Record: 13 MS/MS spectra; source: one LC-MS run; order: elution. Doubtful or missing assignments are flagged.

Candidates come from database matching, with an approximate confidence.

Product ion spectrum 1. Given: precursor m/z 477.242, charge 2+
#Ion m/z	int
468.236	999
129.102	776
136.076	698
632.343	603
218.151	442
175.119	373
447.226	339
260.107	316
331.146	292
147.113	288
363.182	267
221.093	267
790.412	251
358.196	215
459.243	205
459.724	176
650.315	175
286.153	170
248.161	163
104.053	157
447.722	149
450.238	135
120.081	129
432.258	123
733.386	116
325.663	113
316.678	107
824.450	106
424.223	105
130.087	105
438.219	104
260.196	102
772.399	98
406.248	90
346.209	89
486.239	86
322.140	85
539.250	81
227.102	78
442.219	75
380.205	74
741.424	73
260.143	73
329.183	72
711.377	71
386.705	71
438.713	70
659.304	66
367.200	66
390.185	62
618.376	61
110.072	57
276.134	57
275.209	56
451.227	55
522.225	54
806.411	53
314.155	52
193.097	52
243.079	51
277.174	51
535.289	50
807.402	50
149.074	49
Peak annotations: 147.11 is y1 | 275.21 is y2 | 406.25 is y3 | 535.29 is y4 | 632.34 is y5 | 316.68 is y5++ | 733.39 is y6 | 367.20 is y6++ | 790.41 is y7 | 221.09 is b2 | 322.14 is b3 | 129.10 is y1-H2O | 130.09 is y1-NH3 | 358.20 is y6-H2O++ | 772.40 is y7-H2O | 386.71 is y7-H2O++ | 193.10 is a2 | 468.24 is precursor-H2O++ | 227.10 is int(PE) | 260.14 is int(MK) | 486.24 is int(PEMK) | 104.05 is immonium M | 136.08 is immonium Y
Possible sequences: {"YGTPEMKK": "98%"}
Mods: none | Intensity explained: 50% | Backbone bonds with an ion: 7 of 7 | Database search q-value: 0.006 | From protein: Adenylosuccinate lyase (purB, Q6LYM0) | Neutral mass: 952.469 Da

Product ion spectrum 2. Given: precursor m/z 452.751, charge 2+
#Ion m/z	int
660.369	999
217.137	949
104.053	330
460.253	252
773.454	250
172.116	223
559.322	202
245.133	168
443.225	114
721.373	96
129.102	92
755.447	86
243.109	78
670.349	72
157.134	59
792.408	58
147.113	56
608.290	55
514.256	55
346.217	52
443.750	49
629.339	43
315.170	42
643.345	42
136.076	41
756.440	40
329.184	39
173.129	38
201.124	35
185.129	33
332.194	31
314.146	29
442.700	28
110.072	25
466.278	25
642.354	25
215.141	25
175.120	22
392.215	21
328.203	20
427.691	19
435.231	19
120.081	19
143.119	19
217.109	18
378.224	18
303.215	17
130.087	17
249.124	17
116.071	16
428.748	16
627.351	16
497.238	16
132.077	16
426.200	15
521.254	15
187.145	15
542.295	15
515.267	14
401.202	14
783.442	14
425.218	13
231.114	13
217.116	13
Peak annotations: 147.11 is y1 | 460.25 is y4 | 559.32 is y5 | 660.37 is y6 | 773.45 is y7 | 245.13 is b2 | 129.10 is y1-H2O | 130.09 is y1-NH3 | 201.12 is y2-NH3 | 329.18 is y3-NH3 | 443.23 is y4-NH3 | 542.30 is y5-NH3 | 642.35 is y6-H2O | 643.35 is y6-NH3 | 755.45 is y7-H2O | 378.22 is y7-H2O++ | 217.14 is a2 | 443.75 is precursor-H2O++ | 187.15 is int(LT-CO) | 215.14 is int(LT) | 243.11 is int(NQ) | 314.15 is int(NQA) | 315.17 is int(TVN) | 104.05 is immonium M
Possible sequences: {"MLTVNQAK": "95%"}
Mods: none | Intensity explained: 74% | Backbone bonds with an ion: 5 of 7 | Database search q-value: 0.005 | From protein: Type 2 DNA topoisomerase 6 subunit A (top6A, Q6LXB5) | Neutral mass: 903.487 Da
Another precursor seems to contribute: LALSESGTK [z=2] - 185.13 is b2 | 392.22 is y4 | 521.25 is y5 | 608.29 is y6 | 721.37 is y7 | 792.41 is y8

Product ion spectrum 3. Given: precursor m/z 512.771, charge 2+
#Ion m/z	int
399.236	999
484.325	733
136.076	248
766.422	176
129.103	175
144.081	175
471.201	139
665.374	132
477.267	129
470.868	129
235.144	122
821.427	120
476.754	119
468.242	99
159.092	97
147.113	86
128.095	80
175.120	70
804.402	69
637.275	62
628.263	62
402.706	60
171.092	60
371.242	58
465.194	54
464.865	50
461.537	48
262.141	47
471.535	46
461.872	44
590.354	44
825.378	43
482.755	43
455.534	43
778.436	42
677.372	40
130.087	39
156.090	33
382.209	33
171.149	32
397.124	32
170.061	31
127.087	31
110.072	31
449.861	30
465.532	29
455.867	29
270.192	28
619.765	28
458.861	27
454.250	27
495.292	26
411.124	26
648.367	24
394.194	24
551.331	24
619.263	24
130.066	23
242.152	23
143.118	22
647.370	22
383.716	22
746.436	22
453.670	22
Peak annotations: none
Possible sequences: no peptide assigned
Neutral mass: 1023.527 Da

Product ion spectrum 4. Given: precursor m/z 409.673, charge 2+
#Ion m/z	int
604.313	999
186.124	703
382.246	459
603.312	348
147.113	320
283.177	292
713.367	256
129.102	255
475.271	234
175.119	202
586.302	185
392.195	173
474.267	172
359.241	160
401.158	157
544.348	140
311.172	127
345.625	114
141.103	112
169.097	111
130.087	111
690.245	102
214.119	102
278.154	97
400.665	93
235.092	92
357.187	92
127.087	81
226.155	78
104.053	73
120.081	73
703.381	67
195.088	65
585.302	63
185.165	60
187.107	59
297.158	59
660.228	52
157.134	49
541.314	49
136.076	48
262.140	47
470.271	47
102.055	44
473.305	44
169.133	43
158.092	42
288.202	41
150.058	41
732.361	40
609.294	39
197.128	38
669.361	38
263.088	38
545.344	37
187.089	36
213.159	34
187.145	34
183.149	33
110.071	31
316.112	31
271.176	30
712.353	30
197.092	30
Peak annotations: none
Possible sequences: unidentified
Neutral mass: 817.331 Da

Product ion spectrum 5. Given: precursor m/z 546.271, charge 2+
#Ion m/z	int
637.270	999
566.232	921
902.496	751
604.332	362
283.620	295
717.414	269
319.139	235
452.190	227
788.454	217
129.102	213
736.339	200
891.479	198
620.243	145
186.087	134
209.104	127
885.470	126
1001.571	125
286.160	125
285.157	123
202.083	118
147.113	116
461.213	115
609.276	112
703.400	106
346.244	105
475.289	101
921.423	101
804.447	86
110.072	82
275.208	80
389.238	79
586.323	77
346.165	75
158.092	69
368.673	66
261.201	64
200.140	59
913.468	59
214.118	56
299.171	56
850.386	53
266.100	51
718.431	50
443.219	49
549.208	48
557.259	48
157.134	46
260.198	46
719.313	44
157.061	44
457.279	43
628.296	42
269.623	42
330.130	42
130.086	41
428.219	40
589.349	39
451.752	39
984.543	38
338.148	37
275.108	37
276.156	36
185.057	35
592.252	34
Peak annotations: 147.11 is y1 | 275.21 is y2 | 346.24 is y3 | 475.29 is y4 | 604.33 is y5 | 717.41 is y6 | 788.45 is y7 | 902.50 is y8 | 451.75 is y8++ | 129.10 is y1-H2O | 130.09 is y1-NH3 | 457.28 is y4-H2O | 586.32 is y5-H2O | 885.47 is y8-NH3 | 299.17 is int(NAI) | 330.13 is int(EEA)
Possible sequences: {"(+42.01)-M(+15.99)NAIEEAKK": "90%"}
Mods: acetylation on the N-terminus and oxidation on M1 | Intensity explained: 31% | Backbone bonds with an ion: 8 of 8 | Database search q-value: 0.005 | From protein: V/A-type H+-transporting ATPase subunit G/H (HNP87_000693, A0A7J9SAX0) | Neutral mass: 1090.527 Da

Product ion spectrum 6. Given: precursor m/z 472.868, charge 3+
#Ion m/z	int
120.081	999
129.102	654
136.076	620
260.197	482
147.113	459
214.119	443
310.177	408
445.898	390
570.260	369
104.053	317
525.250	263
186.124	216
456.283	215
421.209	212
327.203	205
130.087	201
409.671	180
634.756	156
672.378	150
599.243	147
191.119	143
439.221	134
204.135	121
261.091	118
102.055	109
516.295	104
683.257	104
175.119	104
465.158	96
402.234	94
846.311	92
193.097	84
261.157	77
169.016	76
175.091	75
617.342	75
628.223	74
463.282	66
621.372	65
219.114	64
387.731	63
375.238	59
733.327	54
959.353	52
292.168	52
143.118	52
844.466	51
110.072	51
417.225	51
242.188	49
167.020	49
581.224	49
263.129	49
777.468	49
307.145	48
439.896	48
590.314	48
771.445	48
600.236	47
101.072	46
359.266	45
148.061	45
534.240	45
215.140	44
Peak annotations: none
Possible sequences: no confident match
Neutral mass: 1415.582 Da

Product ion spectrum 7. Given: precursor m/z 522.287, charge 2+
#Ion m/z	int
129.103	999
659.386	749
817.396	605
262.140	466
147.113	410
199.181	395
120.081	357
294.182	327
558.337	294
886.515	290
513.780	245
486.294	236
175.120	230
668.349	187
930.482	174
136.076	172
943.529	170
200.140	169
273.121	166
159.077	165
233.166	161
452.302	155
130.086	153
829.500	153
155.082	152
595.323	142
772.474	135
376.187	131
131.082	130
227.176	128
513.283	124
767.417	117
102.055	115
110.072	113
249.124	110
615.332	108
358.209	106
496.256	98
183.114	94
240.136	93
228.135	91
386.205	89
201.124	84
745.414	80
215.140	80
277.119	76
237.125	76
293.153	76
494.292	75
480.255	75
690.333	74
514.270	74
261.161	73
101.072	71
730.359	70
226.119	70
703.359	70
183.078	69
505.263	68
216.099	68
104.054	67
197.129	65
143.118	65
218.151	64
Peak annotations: 147.11 is y1 | 486.29 is y4 | 615.33 is y5 | 730.36 is y6 | 817.40 is y7 | 930.48 is y8 | 227.18 is b2 | 129.10 is y1-H2O | 130.09 is y1-NH3 | 199.18 is a2 | 513.28 is precursor-H2O++ | 102.06 is immonium E
Possible sequences: {"ILSDEPIEK": "95%"}
Mods: none | Intensity explained: 32% | Backbone bonds with an ion: 6 of 8 | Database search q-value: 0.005 | From protein: MIP18 family-like domain-containing protein (MMP1615, Q6LWU1) | Neutral mass: 1042.559 Da

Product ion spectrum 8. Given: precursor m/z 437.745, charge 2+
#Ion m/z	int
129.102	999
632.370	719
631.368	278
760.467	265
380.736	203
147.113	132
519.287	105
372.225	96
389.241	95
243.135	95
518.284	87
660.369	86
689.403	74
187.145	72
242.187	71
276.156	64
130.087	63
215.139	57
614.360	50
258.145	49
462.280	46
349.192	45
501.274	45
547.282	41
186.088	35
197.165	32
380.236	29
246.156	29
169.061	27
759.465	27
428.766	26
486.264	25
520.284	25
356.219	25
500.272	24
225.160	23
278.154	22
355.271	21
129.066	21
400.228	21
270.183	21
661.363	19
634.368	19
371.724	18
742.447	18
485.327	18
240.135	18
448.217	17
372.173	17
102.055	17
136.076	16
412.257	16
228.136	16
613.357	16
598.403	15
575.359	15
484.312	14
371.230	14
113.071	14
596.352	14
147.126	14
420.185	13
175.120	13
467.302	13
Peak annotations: 147.11 is y1 | 278.15 is y2 | 349.19 is y3 | 462.28 is y4 | 575.36 is y5 | 689.40 is y6 | 186.09 is b2 | 129.10 is y1-H2O | 130.09 is y1-NH3 | 169.06 is b2-NH3
Possible sequences: {"GQNIIAMK": "90%"}
Mods: none | Intensity explained: 31% | Backbone bonds with an ion: 6 of 7 | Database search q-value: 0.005 | From protein: Cellulose-binding, bacterial type (MMP0898, Q6LYT9) | Neutral mass: 873.475 Da

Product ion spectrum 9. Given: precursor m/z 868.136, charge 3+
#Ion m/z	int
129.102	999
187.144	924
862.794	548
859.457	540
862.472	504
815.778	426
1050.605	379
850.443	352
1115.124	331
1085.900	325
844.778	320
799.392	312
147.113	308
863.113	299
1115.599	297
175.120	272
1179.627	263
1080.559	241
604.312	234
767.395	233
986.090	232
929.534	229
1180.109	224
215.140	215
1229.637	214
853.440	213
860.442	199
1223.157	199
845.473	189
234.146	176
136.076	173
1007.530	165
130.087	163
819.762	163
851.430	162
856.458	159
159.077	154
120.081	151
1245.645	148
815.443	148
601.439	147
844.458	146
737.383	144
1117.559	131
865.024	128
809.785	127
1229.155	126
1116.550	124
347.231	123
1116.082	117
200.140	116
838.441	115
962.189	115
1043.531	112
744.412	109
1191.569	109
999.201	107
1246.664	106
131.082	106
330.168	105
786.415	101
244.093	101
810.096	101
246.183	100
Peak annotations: none
Possible sequences: not identified
Neutral mass: 2601.386 Da

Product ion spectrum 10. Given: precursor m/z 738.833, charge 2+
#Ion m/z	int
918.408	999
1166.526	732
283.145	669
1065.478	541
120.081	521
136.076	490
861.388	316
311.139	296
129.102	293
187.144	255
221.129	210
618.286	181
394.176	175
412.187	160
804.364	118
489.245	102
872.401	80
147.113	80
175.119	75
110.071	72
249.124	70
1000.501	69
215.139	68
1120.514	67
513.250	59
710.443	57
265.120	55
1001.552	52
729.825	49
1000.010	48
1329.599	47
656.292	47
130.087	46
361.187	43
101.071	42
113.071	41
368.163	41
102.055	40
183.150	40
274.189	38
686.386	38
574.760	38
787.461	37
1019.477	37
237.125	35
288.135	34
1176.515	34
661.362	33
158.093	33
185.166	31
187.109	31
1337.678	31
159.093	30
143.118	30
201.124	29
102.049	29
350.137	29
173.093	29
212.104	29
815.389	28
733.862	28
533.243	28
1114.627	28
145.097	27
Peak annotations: none
Possible sequences: not identified
Neutral mass: 1475.651 Da

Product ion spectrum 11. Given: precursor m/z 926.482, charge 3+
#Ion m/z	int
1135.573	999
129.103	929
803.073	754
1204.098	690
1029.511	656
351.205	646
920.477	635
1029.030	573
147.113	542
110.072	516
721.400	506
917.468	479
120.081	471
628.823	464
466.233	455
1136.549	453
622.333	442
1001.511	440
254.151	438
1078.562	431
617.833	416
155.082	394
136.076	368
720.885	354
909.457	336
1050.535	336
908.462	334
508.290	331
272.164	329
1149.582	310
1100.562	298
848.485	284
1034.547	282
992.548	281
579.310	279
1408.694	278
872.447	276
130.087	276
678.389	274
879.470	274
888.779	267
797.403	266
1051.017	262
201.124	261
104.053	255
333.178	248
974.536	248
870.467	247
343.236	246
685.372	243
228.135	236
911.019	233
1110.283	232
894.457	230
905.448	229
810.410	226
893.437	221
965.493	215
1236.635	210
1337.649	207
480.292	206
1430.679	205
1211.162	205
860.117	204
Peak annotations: none
Possible sequences: none found
Neutral mass: 2776.424 Da

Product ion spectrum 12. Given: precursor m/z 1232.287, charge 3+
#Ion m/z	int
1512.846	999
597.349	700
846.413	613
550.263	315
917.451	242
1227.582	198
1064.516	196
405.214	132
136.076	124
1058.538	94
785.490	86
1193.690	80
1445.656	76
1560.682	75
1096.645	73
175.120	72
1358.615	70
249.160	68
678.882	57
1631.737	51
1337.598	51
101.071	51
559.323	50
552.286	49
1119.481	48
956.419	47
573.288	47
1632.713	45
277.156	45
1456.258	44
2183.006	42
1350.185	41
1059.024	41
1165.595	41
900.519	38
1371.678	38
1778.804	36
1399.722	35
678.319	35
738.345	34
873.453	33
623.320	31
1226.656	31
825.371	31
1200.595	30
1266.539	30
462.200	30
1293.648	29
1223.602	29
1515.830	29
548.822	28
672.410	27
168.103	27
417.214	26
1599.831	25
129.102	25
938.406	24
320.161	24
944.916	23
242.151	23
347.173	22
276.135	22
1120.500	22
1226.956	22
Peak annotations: none
Possible sequences: no confident match
Neutral mass: 3693.839 Da

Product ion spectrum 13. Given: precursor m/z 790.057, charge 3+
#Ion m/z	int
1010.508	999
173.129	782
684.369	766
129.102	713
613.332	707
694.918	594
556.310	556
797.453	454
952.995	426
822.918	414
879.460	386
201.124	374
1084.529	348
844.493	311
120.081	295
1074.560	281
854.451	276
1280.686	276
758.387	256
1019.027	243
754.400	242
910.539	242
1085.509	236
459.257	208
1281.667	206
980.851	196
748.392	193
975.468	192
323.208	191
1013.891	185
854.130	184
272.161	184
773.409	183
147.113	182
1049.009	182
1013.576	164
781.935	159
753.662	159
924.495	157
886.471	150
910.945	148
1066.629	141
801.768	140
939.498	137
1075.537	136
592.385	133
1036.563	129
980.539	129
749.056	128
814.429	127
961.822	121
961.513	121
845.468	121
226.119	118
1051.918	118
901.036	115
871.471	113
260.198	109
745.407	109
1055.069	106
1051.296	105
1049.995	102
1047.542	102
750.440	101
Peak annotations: none
Possible sequences: none found
Neutral mass: 2367.149 Da

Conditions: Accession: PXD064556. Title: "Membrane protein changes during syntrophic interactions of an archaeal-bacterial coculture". Species in the dataset: Nitratidesulfovibrio vulgaris str. Hildenborough and Methanococcus maripaludis S2. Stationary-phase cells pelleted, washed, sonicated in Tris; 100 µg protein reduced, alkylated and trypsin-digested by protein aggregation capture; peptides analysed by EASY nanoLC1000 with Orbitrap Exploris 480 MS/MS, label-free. The sample: treatment: monoculture; material: whole cells; medium: CCMA medium, anaerobic, 37 °C; time: stationary phase. The sample was digested using trypsin. These are HCD spectra acquired on Orbitrap Exploris 480.